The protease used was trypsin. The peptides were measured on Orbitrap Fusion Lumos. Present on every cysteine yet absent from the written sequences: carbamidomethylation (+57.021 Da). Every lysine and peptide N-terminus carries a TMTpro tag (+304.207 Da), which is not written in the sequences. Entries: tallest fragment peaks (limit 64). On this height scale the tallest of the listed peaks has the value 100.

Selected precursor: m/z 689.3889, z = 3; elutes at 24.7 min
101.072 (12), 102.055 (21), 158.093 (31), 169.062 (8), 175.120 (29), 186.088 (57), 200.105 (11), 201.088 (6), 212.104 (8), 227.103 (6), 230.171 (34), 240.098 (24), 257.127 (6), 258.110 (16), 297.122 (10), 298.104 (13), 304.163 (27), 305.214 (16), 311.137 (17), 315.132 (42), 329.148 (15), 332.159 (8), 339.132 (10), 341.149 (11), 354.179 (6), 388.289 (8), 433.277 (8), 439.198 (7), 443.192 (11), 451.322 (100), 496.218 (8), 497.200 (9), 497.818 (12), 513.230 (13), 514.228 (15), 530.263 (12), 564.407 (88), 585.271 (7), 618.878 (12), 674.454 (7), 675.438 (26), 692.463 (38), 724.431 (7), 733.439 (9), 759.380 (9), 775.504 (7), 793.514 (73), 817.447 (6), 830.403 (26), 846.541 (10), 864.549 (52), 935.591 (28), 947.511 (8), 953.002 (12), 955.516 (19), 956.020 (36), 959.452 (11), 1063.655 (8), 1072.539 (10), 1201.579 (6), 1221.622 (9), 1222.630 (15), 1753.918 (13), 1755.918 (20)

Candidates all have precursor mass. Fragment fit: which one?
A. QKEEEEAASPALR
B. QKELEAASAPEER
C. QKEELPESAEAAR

Answer: B
How many b and y ions match? 6 for A, 12 for B and 8 for C.

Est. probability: 99%
Assigned peaks: y1-NH3 158.09; y1 175.12; y2 304.16; y8 830.40; imm E 102.06; y4-NH3 513.23; b3^2 497.82; imm Q 101.07; b5^2 618.88; y4 530.26; y9 959.45; y10 1072.54; b8^2 733.44; y7 759.38; b1 433.28; b8-H2O^2 724.43; y11 1201.58; y12^2 817.45